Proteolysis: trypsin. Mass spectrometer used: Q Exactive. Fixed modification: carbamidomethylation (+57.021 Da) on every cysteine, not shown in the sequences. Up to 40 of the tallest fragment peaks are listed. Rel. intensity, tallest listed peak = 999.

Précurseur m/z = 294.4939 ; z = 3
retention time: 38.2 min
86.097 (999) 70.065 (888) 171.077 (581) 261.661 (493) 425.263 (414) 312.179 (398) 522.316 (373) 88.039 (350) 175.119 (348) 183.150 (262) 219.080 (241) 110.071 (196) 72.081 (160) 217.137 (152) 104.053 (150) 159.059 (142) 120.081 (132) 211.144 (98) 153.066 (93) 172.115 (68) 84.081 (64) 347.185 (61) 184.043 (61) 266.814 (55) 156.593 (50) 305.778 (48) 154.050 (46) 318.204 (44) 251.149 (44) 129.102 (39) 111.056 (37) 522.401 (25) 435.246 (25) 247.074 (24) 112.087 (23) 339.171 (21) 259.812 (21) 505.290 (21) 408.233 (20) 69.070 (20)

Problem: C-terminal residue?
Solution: Arginine (R)

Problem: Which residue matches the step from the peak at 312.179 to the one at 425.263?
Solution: Here the gap is 113.084, a match for leucine or isoleucine (L/I) with its residue mass of 113.084.

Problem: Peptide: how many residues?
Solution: Length: 7 residues.

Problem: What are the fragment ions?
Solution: 70.065 (immonium P); 86.097 (immonium L/I); 88.039 (a1); 104.053 (immonium M); 110.071 (immonium H); 112.087 (immonium R-NH3); 156.593 (y2++); 175.119 (y1); 183.150 (internal-LP-CO); 211.144 (internal-LP); 219.080 (a2); 247.074 (b2); 251.149 (internal-LH); 261.661 (y4++); 312.179 (y2); 318.204 (y5++); 408.233 (y3-NH3); 425.263 (y3); 505.290 (y4-NH3); 522.316 (y4)

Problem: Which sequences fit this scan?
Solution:
- DMLPLHR [0.99]

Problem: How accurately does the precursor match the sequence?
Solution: The error is +1.1 ppm, given a calculated m/z of 294.4936.